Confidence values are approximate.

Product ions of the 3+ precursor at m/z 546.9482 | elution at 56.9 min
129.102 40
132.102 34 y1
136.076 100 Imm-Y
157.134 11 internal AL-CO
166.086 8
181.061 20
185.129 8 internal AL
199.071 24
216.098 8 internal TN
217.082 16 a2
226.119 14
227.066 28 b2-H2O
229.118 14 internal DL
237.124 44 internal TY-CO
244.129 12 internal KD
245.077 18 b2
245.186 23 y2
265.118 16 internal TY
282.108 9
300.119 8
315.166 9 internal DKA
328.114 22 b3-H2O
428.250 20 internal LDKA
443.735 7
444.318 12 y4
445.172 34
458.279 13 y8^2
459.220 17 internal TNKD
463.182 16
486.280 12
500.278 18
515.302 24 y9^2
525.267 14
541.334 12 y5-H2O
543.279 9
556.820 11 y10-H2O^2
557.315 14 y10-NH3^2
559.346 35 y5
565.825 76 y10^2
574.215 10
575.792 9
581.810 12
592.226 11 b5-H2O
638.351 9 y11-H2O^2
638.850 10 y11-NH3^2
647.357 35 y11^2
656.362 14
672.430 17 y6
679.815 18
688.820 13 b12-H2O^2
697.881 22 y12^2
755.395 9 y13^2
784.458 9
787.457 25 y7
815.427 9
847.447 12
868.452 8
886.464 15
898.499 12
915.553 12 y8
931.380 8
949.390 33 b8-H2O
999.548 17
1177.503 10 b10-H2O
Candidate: EDTYTNKDLDKALL
Reliability: 99%
Other possibilities: n/a
Mods: none | Formula: C71H115N17O27 | Precursor error: +4.8 ppm | Matched intensity: 67% | Bond coverage: 12 of 13 | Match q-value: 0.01 | From protein: Hydroxymethylglutaryl-CoA synthase, mitochondrial (HMGCS2, P54868) | Residues: 344-357 | Species: Homo sapiens | Neutral mass: 1637.823 Da

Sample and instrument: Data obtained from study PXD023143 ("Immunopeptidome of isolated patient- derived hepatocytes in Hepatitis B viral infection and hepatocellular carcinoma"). Organism: Homo sapiens. Experimental condition: extract: HLA-I bound peptides (immunoprecipitation). No protease was used to prepare these peptides. Fragmentation: HCD; instrument: Orbitrap Fusion Lumos.